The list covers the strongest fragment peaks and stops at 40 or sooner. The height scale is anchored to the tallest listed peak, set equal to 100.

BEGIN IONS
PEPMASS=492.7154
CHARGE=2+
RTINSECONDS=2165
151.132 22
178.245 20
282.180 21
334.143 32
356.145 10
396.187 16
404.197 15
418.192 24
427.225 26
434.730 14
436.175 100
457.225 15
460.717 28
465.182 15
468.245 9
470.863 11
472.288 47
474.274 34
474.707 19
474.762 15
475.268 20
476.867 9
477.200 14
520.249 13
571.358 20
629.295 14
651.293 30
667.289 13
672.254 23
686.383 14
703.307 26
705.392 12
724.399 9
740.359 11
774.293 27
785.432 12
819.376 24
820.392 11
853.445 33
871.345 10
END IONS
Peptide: LPDGHMPAM(ox)
Estimated confidence: 90%
Runners-up: LPDGHM(ox)PAM, probability 5%
Molecular formula: C41H65N11O13S2
Theoretical neutral mass: 983.4205 Da
Mass error: -4.3 ppm
Explained intensity: 33%
Backbone bonds with an ion: 5 of 8
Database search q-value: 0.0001
Species: Homo sapiens
Assignments (best match):
y3: 334.14
y8++: 436.18
precursor-CH4SO++: 460.72
y4: 465.18
b5: 520.25
b6: 651.29
y7: 774.29
b8: 819.38
y8: 871.35

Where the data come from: Sample: Homo sapiens. Sample details: material: CD34-enriched hematopoietic progenitor cells from mobilized blood; clinical group: benign (no hematological malignancy); extract: HLA class I peptides (W6/32 immunoaffinity); method: nano-LC-MS/MS, Orbitrap Fusion Lumos, CID, positive. Keep in mind that nobody digested this sample with a protease before measuring it. Fragmentation mode: CID.